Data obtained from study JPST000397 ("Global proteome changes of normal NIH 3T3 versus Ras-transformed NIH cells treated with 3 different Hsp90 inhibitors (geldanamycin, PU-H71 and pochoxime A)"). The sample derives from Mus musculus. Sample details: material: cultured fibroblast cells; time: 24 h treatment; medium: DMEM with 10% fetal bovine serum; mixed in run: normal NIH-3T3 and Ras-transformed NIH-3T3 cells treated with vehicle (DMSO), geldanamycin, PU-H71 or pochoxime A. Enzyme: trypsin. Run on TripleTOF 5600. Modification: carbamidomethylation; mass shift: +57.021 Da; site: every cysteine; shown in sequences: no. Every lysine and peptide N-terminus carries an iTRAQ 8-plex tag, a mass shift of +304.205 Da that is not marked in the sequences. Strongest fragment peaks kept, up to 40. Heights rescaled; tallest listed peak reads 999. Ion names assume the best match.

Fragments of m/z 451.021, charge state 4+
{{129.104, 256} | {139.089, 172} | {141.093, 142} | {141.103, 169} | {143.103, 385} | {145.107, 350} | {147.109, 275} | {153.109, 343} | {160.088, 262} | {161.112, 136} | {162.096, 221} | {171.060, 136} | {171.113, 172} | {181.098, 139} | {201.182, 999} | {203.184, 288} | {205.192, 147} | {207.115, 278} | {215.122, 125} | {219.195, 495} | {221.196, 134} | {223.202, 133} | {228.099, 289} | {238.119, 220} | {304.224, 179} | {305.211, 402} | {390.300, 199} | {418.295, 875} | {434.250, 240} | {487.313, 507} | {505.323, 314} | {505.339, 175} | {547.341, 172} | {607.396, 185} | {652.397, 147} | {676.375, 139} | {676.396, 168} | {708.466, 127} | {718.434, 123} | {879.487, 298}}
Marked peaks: 418.295 is b1, 487.313 is b2-H2O, 305.211 is intact tag, 505.323 is b2, 879.487 is b6-H2O, 390.300 is a1, 607.396 is y3, 652.397 is b3, 708.466 is y4
Putative peptide: ISFTGSVPTGVK (90%)
Calculated mass: 1800.0607 Da; Explained intensity: 29%; Bond coverage: 5 of 11; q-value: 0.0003; Protein's organism: Mus musculus; Residues the ladder does not order: T4-P8, G10-K12